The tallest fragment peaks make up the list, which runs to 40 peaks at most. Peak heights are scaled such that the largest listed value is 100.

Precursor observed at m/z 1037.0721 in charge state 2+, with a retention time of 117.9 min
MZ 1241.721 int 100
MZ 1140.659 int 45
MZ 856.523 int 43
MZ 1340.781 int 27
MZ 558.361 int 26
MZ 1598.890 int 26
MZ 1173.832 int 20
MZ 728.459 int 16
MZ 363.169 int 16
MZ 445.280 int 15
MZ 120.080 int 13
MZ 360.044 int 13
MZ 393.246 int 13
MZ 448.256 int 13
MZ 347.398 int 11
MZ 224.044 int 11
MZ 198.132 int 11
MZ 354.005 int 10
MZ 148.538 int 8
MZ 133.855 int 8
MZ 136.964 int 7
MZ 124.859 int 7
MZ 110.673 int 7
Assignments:
445.280,y4
558.361,y5 +L
728.459,y7 +AV
856.523,y9 +GA
1140.659,y13
1241.721,y14 +T
1340.781,y15 +V
363.169,b4
120.080,imm(F)
Candidate peptides:
1. SAFGIEQVTGGAVGAAVLQGIK, 90%
Modifications: none | Theoretical neutral mass: 2072.1266 Da | Precursor mass error: +1.5 ppm | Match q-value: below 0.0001 | Observed mass: 2072.130 Da | Stretches of unproven order: S1-G4, I5-Q7, G10-V13, G14-A15, A16-V17, Q19-K22

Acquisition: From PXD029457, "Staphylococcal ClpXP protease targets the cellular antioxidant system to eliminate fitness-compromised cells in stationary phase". The sample under study is from Staphylococcus aureus. 100 µg protein reduced (DTT), alkylated (iodoacetamide), trypsin digested, C18 cleaned; 500 ng on 50 cm PepMap C18 nanoLC, 155 min gradient; Orbitrap Fusion Lumos DDA, HCD, MS1 120k, MS2 30k. enzyme=trypsin. Data were collected on Orbitrap Fusion Lumos.